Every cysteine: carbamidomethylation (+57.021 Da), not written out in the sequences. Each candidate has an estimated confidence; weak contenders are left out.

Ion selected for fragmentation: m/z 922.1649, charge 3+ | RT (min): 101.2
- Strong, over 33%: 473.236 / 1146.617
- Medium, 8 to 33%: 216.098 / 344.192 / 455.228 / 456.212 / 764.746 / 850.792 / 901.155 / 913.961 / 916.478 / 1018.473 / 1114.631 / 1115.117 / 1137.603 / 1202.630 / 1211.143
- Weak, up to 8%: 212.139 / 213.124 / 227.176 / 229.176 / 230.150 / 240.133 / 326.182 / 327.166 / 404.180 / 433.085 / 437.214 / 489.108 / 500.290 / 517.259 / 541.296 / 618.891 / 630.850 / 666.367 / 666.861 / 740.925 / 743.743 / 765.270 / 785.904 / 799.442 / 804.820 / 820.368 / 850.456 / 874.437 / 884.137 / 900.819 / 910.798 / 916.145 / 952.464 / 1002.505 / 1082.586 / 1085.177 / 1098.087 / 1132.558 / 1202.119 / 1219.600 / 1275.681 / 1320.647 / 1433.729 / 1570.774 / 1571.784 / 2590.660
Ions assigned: 1132.558 = y9 | 1219.600 = y10 +S | 1320.647 = y11 +T | 1433.729 = y12 +L | 1570.774 = y13 +H | 785.904 = y13++ | 1098.087 = y19++ | 1146.617 = y20++ +P | 1211.143 = y21++ +E | 850.456 = y22+++ +K | 884.137 = y23+++ +T | 216.098 = b2 +NT | 344.192 = b3 +K | 473.236 = b4 +E | 541.296 = b10++ | 666.367 = b12++ +IH | 1018.473 = y8-NH3 | 1137.603 = y20-H2O++ | 1202.119 = y21-H2O++ | 1202.630 = y21-NH3++ | 326.182 = b3-H2O | 327.166 = b3-NH3 | 455.228 = b4-H2O | 456.212 = b4-NH3 | 900.819 = precursor-CH4SO+++ | 916.145 = precursor-H2O+++ | 916.478 = precursor-NH3+++ | 212.139 = internal-TK-H2O | 230.150 = internal-TK | 850.792 = y22+++ isotope | 1571.784 = y13 isotope
Top hit: NTKEPPLSLTIHLTSPVVREEM[Oxidation]EK [good, 90%]
Chemical formula: C120H202N32O40S
Calculated monoisotopic mass: 2763.4477 Da
Precursor error: +9.1 ppm
Intensity explained: 66%
Protein match: Interleukin enhancer-binding factor 3 (ILF3, Q12906)
Location: 159-182
Taxon: Homo sapiens
Order not shown by the fragments: P6-T10, P16-K24

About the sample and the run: The sample material stems from Homo sapiens. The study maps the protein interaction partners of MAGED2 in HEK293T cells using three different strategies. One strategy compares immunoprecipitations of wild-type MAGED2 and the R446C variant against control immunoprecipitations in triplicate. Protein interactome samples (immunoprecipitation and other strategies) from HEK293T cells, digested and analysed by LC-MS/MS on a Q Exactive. The sample: strain: HEK293T; material: cells. The protease used was trypsin. Which fragmentation method? HCD.